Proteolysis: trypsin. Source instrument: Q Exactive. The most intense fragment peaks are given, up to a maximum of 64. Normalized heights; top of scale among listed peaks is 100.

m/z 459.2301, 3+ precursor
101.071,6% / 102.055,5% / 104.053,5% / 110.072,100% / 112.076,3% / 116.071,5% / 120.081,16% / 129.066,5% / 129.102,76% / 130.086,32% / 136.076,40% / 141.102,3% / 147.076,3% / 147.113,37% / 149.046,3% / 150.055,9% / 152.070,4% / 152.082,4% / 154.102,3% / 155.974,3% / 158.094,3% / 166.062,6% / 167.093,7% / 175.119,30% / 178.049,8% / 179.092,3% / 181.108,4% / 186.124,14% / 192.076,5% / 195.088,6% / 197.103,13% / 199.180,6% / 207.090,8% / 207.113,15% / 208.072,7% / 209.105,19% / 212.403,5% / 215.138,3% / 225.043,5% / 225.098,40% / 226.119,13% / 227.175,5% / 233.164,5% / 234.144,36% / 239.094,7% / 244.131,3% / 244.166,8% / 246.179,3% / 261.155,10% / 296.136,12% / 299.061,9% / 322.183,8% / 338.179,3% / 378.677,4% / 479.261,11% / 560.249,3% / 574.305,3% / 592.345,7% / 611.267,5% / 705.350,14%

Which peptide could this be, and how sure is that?
* SHAYTSHLFANK - confident

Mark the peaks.
y(1) 147.113 | y(2) 261.155 | y(4) 479.261 | y(5) 592.345 | b(2) 225.098 | b(3) 296.136 | b(5) 560.249 | y(1)-H2O 129.102 | y(1)-NH3 130.086 | y(2)-NH3 244.131 | b(2)-H2O 207.090 | a(2) 197.103 | int. HA-CO 181.108 | int. HA 209.105 | imm. H 110.072 | imm. F 120.081 | imm. Y 136.076

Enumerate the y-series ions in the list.
y1, y2, y4 and y5.

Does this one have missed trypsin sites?
None.

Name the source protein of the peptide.
Large ribosomal subunit protein bL35 (rpmI, P55874), residues 25 to 36.

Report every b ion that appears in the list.
b2, b3 and b5.